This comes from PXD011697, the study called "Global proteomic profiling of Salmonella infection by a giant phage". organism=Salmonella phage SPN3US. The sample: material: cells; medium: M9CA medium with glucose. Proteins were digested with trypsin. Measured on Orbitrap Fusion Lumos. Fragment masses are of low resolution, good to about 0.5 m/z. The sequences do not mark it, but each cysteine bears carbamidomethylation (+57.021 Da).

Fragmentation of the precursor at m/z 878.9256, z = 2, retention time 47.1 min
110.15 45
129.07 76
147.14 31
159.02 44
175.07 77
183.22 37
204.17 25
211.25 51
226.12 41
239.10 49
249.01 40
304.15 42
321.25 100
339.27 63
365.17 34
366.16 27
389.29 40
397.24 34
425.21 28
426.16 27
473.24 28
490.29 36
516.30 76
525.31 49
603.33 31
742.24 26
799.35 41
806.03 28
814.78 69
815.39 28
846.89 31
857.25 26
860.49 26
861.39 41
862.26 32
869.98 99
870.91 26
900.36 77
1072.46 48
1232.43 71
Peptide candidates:
* KPLWCGDTGPENVQR, probability 0.99
Modifications: only the fixed ones
Molecular formula: C75H117N23O24S
Calculated monoisotopic mass: 1755.8363 Da
Precursor mass error: +0.2 ppm
Explained intensity: 52%
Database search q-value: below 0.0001
Stretches of unproven order: G6-D7, G9-E11, N12-Q14
Peak identities:
* 175.07 = y1
* 516.30 = y4
* 799.35 = y7
* 900.36 = y8
* 1072.46 = y10
* 1232.43 = y11
* 814.78 = y14^2
* 226.12 = b2
* 339.27 = b3
* 525.31 = b4
* 857.25 = b7
* 806.03 = y14-18^2
* 321.25 = b3-18
* 742.24 = b6 or y6
* 869.98 = precursor-18^2
* 159.02 = imm. W